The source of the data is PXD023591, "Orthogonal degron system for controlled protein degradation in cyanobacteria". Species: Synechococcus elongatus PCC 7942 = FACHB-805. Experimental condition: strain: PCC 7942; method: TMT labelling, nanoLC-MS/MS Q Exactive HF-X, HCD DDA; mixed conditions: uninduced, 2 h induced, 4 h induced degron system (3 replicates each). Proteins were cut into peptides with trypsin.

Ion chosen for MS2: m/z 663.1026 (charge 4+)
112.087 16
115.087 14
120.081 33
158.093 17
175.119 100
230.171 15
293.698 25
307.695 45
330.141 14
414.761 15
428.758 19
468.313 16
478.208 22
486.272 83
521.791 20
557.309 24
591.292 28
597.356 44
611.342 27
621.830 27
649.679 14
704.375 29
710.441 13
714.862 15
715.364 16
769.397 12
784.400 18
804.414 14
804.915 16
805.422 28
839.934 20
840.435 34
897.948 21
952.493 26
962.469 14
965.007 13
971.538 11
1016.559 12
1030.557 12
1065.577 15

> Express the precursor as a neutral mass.
The expression (m/z − 1.00728) × 4 evaluates to 2648.381 Da.

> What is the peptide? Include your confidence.
(tmt)-RVEIEDAAEADRIFTILMGDR, 99%

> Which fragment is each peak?
y1 = 175.119, b6^2+ = 486.272, b3^2+ = 307.695, b3-NH3 = 597.356, y15^2+ isotope = 840.435, Imm-F = 120.081, y6 = 704.375, y5 = 591.292, y7 = 805.422, b9^2+ = 621.830, y10^2+ = 611.342, y8 = 952.493, b8^2+ = 557.309, y4 = 478.208, b7^2+ = 521.791, y15^2+ = 839.934, b5^2+ = 428.758, b12-NH3^2+ = 784.400, y1-NH3 = 158.093, b11^2+ isotope = 715.364, Imm-R-NH3 = 112.087, b2-NH3 = 468.313, y14^2+ isotope = 804.915, tag ion = 230.171, b11^2+ = 714.862, y9 = 1065.577, y14^2+ = 804.414, y3-NH3 = 330.141, b15-NH3^2+ = 965.007, b4-NH3 = 710.441, b6 = 971.538